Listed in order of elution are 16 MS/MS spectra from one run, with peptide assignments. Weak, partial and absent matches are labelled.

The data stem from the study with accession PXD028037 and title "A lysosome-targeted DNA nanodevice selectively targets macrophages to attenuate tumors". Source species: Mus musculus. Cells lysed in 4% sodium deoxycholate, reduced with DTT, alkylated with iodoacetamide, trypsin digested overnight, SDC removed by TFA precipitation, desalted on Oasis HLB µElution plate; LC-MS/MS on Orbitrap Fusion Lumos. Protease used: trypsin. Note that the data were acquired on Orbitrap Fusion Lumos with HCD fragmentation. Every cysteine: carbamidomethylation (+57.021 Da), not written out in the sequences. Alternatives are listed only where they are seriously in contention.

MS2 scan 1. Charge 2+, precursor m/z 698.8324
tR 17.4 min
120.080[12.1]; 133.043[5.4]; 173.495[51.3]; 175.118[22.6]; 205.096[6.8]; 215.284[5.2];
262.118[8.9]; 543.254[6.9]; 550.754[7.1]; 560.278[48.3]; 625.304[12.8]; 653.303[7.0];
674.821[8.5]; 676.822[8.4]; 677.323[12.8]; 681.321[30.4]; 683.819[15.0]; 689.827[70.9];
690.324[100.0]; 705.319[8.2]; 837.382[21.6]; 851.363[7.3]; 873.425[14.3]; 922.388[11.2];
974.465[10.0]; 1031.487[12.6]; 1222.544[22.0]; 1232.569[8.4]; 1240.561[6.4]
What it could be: not identified

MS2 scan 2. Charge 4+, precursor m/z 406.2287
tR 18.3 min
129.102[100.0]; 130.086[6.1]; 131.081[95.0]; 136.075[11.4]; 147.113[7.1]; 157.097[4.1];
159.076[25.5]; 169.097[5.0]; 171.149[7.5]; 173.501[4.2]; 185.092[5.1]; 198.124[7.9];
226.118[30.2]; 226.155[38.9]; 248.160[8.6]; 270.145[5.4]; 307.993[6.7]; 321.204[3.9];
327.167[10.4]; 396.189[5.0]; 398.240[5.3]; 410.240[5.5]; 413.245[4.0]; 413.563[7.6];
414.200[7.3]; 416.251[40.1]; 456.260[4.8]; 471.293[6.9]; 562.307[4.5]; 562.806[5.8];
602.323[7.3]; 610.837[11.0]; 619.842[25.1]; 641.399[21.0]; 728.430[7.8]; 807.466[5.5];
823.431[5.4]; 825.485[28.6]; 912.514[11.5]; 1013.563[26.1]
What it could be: no peptide assigned

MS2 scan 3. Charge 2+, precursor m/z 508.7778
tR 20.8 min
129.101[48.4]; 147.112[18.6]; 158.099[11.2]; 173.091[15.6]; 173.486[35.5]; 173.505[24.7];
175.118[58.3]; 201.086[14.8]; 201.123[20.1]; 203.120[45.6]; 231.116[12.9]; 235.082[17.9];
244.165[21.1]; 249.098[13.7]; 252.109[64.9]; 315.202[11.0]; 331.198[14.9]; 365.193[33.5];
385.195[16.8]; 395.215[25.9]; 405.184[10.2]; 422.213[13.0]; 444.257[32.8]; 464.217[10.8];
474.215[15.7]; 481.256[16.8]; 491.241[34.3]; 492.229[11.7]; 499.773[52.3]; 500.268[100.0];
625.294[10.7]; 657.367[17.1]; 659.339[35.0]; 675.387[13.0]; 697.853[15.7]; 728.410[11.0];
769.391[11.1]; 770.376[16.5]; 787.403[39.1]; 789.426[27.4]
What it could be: no peptide assigned

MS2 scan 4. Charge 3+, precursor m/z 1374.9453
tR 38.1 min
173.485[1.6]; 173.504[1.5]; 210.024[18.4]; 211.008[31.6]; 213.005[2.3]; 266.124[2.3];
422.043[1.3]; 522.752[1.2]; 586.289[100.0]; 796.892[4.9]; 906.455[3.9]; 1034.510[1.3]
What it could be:
#1 DTLGWLLPEMDLDDPSDLGCSQGSKRSGCVCSFYEK | 60%
#2 other | 40%
Fragment ions: 586.29 [y4]

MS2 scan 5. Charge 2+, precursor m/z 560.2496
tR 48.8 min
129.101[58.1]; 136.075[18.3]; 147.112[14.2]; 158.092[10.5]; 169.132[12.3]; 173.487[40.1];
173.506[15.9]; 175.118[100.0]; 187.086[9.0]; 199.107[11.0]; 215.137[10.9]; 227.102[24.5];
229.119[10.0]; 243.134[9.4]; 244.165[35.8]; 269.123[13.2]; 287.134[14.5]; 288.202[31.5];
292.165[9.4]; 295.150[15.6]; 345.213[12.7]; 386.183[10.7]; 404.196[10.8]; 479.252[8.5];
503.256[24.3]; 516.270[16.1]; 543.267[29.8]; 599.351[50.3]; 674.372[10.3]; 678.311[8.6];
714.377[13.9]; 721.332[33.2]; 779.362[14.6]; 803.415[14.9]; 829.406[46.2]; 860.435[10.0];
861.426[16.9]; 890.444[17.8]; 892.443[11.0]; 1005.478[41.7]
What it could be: no reliable match

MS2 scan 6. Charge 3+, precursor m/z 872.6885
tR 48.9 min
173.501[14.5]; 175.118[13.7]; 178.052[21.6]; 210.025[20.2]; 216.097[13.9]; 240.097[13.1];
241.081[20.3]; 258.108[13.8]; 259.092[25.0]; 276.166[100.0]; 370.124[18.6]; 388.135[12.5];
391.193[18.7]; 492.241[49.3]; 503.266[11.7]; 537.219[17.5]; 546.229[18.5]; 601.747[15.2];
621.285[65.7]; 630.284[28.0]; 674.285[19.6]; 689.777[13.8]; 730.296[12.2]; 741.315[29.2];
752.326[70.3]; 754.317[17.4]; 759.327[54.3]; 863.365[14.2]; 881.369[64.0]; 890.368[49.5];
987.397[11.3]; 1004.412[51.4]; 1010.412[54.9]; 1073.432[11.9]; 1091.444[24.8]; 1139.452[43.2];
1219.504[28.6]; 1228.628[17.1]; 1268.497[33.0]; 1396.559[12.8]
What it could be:
#1 ESRQEEMNSQQEEEEMETDTR selected as M+1 | 90%
Intensity explained: 90% | Order not shown by the fragments: E1-E5
Fragment ions: 276.17 [y2], 752.33 [y6], 621.29 [y5], 881.37 [y7], 1010.41 [y8], 759.33 [b6], 1004.41 [b8], 890.37 [b7], 492.24 [y4], 1139.45 [y9], 1268.50 [y10], 741.32 [b6-H2O], 1219.50 [b10], 630.28 [b5], 259.09 [internal EE], 1091.44 [b9], 241.08 [internal EE-H2O], 674.29 [b11++], 391.19 [y3], 370.12 [internal EEE-H2O], 546.23 [b9++], 537.22 [b9-H2O++], 601.75 [b10-NH3++], 863.37 [y7-H2O], 216.10 [internal SQ], 258.11 [internal QE], 689.78 [y11-H2O++], 175.12 [y1], 240.10 [internal QE-H2O], 1396.56 [y11], 388.14 [internal EEE], 730.30 [b12-NH3++], 1073.43 [b9-H2O]

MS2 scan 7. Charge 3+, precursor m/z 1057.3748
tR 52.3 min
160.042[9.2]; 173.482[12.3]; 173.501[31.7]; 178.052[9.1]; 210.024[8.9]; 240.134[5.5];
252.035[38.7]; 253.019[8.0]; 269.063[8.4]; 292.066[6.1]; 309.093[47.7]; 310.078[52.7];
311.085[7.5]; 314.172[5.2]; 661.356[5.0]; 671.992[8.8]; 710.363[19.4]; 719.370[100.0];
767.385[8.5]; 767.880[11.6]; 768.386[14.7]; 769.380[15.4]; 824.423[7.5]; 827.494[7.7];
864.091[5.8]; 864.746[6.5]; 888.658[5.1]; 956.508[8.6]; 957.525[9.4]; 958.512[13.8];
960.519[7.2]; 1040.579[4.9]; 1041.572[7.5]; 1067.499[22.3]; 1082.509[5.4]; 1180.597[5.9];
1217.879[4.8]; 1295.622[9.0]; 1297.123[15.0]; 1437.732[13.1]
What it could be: unknown

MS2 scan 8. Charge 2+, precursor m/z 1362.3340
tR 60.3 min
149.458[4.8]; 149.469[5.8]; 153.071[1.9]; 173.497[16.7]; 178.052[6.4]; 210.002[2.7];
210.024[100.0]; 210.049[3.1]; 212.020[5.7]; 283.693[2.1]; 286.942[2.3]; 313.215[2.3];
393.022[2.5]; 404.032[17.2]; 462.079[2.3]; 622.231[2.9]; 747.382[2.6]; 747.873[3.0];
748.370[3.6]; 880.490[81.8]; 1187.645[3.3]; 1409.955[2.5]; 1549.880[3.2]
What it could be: not identified

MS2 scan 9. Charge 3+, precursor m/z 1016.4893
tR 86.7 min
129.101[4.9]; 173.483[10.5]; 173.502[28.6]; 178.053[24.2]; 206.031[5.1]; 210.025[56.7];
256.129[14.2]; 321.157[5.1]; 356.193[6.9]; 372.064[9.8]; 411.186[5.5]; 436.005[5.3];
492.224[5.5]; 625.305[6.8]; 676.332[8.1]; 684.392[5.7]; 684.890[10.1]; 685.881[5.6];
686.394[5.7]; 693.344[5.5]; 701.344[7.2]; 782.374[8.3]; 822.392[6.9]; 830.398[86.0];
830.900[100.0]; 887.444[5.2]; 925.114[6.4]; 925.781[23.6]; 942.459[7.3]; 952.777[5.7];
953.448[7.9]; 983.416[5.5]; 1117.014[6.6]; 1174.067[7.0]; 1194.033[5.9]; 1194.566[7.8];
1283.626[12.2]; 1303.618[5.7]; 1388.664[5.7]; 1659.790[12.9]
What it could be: none found

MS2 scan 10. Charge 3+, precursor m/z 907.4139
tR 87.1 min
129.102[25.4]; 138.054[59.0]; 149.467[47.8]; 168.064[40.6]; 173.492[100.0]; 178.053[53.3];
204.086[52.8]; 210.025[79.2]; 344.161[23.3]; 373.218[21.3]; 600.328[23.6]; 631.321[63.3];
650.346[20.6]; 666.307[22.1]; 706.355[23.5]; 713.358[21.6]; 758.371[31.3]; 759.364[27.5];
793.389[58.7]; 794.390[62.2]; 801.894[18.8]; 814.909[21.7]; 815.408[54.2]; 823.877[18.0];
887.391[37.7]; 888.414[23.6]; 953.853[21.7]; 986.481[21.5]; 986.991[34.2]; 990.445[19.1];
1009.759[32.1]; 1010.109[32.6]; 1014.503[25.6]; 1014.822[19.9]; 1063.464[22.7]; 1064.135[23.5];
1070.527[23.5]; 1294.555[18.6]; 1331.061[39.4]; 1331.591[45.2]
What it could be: unassigned

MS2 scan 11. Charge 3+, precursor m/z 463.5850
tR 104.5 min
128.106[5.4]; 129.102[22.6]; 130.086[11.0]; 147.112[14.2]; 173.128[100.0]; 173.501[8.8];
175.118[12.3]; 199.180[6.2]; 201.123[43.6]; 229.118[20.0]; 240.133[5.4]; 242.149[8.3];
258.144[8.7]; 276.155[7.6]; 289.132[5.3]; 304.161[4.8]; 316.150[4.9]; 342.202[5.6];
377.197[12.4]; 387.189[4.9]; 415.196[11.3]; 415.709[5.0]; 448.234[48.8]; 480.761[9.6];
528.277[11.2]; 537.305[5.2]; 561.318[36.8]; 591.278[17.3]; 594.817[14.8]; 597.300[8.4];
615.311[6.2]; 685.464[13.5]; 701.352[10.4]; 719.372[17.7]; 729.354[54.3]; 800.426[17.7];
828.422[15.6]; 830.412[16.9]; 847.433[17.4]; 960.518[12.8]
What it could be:
#1 SIDLIQKWEEK | 99%
Precursor mass error: -1.1 ppm | Intensity explained: 56% | From protein: Choline-phosphate cytidylyltransferase A (Pcyt1a, P49586) | Location: 271-281 | Order not shown by the fragments: S1-I2, W8-E9
Fragment ions: 173.13 [a2], 201.12 [b2], 129.10 [y1-H2O], 229.12 [internal ID], 719.37 [y5], 847.43 [y6], 591.28 [y4], 830.41 [y6-NH3], 594.82 [y9++], 147.11 [y1], 960.52 [y7], 130.09 [y1-NH3], 480.76 [y7++], 258.14 [y2-H2O], 242.15 [internal IQ], 276.16 [y2], 342.20 [internal IDL], 537.31 [y8++], 415.71 [y6-NH3++], 316.15 [b3], 387.19 [y3-H2O]

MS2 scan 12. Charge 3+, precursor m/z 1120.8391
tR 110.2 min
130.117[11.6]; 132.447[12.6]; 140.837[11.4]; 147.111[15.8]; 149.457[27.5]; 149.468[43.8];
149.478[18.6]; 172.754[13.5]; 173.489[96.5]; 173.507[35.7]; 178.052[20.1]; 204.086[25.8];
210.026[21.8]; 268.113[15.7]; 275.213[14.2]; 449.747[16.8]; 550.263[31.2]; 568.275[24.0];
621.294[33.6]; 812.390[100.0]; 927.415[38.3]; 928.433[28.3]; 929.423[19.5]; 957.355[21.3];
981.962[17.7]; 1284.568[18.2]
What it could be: unassigned

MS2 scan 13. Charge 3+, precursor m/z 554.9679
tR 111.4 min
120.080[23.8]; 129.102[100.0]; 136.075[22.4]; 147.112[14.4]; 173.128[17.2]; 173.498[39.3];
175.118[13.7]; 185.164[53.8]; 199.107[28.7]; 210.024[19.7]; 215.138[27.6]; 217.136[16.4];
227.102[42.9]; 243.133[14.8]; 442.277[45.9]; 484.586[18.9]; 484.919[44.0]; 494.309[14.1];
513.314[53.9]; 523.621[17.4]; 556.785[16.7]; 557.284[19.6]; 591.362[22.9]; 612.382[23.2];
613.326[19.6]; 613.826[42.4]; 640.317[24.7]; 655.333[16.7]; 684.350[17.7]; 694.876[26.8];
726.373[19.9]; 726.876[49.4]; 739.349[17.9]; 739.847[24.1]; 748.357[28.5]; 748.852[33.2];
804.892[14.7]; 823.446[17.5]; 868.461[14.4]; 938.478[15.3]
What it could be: unassigned

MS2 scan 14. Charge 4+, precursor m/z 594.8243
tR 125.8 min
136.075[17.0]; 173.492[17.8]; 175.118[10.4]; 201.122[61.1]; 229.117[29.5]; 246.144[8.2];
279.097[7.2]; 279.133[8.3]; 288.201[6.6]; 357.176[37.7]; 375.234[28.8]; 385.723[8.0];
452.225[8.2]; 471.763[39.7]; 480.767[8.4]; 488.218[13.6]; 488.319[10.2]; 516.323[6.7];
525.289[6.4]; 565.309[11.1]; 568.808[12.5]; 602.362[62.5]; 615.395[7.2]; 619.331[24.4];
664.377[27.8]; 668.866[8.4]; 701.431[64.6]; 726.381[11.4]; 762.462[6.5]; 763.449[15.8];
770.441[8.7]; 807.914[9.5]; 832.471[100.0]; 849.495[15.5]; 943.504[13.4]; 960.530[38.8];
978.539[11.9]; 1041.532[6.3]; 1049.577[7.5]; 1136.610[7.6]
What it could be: no peptide assigned

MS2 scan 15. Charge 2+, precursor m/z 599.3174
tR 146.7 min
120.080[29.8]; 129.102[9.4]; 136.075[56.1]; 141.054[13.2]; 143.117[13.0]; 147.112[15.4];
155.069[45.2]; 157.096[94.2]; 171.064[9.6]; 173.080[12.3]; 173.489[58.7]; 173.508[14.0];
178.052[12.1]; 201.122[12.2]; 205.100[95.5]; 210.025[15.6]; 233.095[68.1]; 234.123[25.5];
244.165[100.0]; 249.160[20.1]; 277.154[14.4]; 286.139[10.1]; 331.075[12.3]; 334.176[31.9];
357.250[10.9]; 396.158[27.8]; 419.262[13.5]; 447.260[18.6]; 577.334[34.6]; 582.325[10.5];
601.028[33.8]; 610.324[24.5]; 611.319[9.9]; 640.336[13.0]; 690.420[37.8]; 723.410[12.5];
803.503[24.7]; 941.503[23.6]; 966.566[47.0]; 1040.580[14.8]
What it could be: no confident match
Several fragments fit a peptide of similar m/z: TMYLLGYIPK, charge 2, m/z 599.83; its peaks: 147.11 [y1], 233.10 [b2], 244.17 [y2], 357.25 [y3], 396.16 [b3], 577.33 [y5], 690.42 [y6], 803.50 [y7], 966.57 [y8]

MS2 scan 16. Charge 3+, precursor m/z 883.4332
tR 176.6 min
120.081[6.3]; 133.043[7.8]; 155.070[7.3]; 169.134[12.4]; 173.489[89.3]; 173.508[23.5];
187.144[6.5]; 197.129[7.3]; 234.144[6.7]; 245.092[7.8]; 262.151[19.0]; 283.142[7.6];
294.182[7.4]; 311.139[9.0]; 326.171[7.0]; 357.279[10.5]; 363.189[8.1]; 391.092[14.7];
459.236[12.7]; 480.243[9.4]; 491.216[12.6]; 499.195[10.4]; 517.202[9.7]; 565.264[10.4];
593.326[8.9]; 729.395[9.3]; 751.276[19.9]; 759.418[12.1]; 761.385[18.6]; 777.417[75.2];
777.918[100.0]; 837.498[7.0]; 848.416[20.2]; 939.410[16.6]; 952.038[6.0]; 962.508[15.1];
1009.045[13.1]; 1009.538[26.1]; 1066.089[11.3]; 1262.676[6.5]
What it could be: unidentified
Several fragments fit a peptide of similar m/z: DDCFNVTLQPPVGELLSPVAMSEK, charge 3, m/z 882.76; its peaks: 363.19 [y3], 391.09 [b3], 565.26 [y5], 751.28 [b6], 761.39 [y7], 848.42 [y8]